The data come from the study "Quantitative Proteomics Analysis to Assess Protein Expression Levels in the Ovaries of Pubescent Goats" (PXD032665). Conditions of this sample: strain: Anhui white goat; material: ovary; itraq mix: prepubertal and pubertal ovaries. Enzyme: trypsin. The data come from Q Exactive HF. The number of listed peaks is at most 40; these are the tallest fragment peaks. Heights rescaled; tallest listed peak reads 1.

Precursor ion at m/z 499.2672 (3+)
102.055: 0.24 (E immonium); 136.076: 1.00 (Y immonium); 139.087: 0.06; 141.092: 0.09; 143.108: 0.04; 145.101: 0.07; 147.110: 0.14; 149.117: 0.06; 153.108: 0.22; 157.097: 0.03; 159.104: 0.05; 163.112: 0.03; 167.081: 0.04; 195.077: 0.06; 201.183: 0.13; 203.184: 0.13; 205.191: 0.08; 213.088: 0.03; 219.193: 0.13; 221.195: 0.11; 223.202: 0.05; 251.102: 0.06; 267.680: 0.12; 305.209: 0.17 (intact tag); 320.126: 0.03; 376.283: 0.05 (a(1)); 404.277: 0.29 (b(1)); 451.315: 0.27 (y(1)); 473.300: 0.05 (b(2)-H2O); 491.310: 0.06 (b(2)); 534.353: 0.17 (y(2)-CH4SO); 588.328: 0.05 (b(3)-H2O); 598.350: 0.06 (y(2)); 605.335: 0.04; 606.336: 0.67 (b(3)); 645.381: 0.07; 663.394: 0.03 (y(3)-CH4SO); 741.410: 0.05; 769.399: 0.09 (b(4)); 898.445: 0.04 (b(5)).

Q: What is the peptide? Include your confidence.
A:
1) [iTRAQ8plex]-VSDYEM[Oxidation]K[iTRAQ8plex] (confidence 0.99)

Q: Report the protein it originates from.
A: DNA sliding clamp PCNA (PCNA, A0A8C2NPC1), residues 158 to 164 (other genes whose proteins hold it: 1).

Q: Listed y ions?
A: y1 and y2.